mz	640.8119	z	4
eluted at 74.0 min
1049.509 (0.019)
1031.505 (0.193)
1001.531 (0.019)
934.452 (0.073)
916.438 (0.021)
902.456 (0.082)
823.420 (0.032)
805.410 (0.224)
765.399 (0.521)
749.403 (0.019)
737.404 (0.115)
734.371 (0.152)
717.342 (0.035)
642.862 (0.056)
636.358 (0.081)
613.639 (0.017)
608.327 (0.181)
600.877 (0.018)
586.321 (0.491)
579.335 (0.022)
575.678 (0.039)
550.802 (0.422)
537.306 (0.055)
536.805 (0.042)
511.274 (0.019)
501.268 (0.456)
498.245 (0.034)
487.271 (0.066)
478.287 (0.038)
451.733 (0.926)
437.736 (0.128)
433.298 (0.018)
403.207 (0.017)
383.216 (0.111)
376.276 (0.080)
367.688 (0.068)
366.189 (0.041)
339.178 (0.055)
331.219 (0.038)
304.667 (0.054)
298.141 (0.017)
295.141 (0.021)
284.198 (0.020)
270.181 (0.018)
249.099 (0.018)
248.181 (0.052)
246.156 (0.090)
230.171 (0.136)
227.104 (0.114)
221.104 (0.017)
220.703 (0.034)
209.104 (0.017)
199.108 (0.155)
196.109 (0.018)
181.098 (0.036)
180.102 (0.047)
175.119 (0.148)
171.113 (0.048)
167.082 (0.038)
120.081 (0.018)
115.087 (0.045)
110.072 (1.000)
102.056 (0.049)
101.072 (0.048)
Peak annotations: 175.119 y1 +R, 246.156 y2 +A, 383.216 y3 +H, 511.274 y4 +Q, 608.327 y5 +P, 304.667 y5(2+), 331.219 b1 +[TMT6plex]-T, 478.287 b2 +F, 579.335 b3 +T, 636.358 b4 +G, 765.399 b5 +E, 902.456 b6 +H, 451.733 b6(2+), 1001.531 b7 +V, 501.268 b7(2+), 550.802 b8(2+) +V, 586.321 b9(2+) +A, 642.862 b10(2+) +L, 366.189 y3-17, 339.178 y6-98(2+), 734.371 y7-98, 367.688 y7-98(2+), 805.410 y8-98, 403.207 y8-98(2+), 934.452 y9-98, 1031.505 y10-98, 737.404 a5, 171.113 internal VA, 199.108 internal PE-28, 209.104 internal HA, 227.104 internal PE, 270.181 internal VVA, 284.198 internal VAL, 298.141 internal PEA, 101.072 Imm-Q, 102.056 Imm-E, 110.072 Imm-H, 120.081 Imm-F, 230.171 tag ion
ID: [TMT6plex]-TFTGEHVVALM[Oxidation]PEAGS[Phospho]PQHAR (0.99)
Mods: a TMT 6/10/11-plex tag on the N-terminus, oxidation on M11 and phosphorylation on S16 | Elemental formula: C105[13C]4H172N30[15N]O36PS | Calculated monoisotopic mass: 2559.2144 Da | Intensity explained: 87% | Backbone bonds with an ion: 15 of 20 | Protein: Ganglioside-induced differentiation-associated protein 1-like 1 (Gdap1l1, Q8VE33) | Position in protein: 124-144 | Taxon: Mus musculus

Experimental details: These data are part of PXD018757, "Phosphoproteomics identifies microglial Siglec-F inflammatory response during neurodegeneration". The analysed material came from Mus musculus. Conditions of this sample: method: TMT labelled, phosphopeptide enrichment, LC-MS/MS. Digestion: trypsin. Fragmentation method: HCD.